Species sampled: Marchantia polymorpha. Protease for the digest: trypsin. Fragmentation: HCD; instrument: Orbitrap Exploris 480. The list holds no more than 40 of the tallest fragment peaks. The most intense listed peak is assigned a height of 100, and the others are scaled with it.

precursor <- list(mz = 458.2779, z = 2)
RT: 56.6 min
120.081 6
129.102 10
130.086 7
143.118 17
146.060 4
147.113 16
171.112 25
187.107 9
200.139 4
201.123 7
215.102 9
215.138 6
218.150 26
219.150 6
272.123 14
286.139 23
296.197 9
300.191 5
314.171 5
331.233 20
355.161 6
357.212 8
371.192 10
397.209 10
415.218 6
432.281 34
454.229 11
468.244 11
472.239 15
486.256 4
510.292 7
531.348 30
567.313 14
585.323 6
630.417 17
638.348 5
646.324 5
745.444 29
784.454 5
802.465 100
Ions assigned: 802.465 y8, 432.281 y4, 531.348 y5, 745.444 y7, 218.150 y2, 171.112 b2, 286.139 b3, 331.233 y3, 143.118 a2, 630.417 y6, 147.113 y1, 272.123 internal GDV, 567.313 b6-H2O, 129.102 y1-H2O, 371.192 internal GDVV, 187.107 internal DV-CO, 215.102 internal DV, 130.086 y1-NH3, 201.123 y2-NH3, 215.138 internal TL, 585.323 b6, 415.218 internal DVVT, 784.454 y8-H2O, 300.191 internal VVT, 314.171 internal DVV, 200.139 y2-H2O
Peptide call: IGDVVTLAK
Probability: 99%
Modified residues: none; Calculated mass: 914.5437 Da; Share of listed intensity explained: 81%